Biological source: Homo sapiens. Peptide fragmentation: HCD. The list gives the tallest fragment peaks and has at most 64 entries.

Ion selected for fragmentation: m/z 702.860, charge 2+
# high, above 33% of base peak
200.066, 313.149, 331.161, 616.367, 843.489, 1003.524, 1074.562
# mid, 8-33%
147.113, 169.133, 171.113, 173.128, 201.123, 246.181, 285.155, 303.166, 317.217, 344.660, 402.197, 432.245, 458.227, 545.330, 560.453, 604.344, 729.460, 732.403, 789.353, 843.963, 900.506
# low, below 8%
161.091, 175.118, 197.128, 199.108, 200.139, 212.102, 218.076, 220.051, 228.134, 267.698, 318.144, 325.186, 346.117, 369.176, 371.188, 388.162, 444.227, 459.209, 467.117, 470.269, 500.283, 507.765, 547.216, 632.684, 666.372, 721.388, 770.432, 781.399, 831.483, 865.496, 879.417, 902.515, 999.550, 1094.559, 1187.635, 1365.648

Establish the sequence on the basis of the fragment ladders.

For the precursor at m/z 702.860 in charge state 2+, the neutral mass is 1403.705 Da.

Here is the y series, read from the C-terminus and starting from water plus a proton (19.018):
y1 147.113: +128.095 = K
y2 246.181: +99.068 = V
y3 317.217: +71.036 = A
y4 432.245: +115.028 = D
y5 545.330: +113.085 = L/I
y6 616.367: +71.037 = A
y8 843.489: +227.122 = tentatively A + R, or L/I + N, or Q + V, order unknown
y9 1003.524: +160.035 = C(+57.02)
y10 1074.562: +71.038 = A
y11 1187.635: +113.073 = L/I
The last y ion falls 217.08 short of MH+, which corresponds to a gap of unknown composition

Take a proton (1.007) as the start and read the b series from the N-terminus:
b2 218.076: +217.069 = tentatively C(+57.02) + G, order unknown
b3 331.161: +113.085 = L/I
b4 402.197: +71.036 = A
b ion 789.353: +387.156 = a gap of unknown composition

What the steps support is [217.069 Da]LAC[Carbamidomethyl][227.122 Da]ALDAVK; they leave the rest open. I and L are not distinguished.

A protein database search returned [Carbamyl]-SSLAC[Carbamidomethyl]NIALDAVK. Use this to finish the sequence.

[Carbamyl]-SS weighs 217.070, for the gap of 217.069.
NI weighs 227.127, for the gap of 227.122.
The peptide's calculated mass is 1403.708 Da.

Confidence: secure
Identified fragments: y1 at 147.113 | int(AV) at 171.113 | int(SL-CO) at 173.128 | b2-H2O at 200.066 | int(NI-CO) at 200.139 | int(SL) at 201.123 | b2 at 218.076 | int(NI) at 228.134 | y2 at 246.181 | a3 at 303.166 | b3-H2O at 313.149 | y3 at 317.217 | b3 at 331.161 | int(AC[Carbamidomethyl]N) at 346.117 | int(C[Carbamidomethyl]NI) at 388.162 | b4 at 402.197 | y4 at 432.245 | y5 at 545.330 | y6 at 616.367 | b7 at 789.353 | y8 at 843.489 | y9 at 1003.524 | y10 at 1074.562 | y11 at 1187.635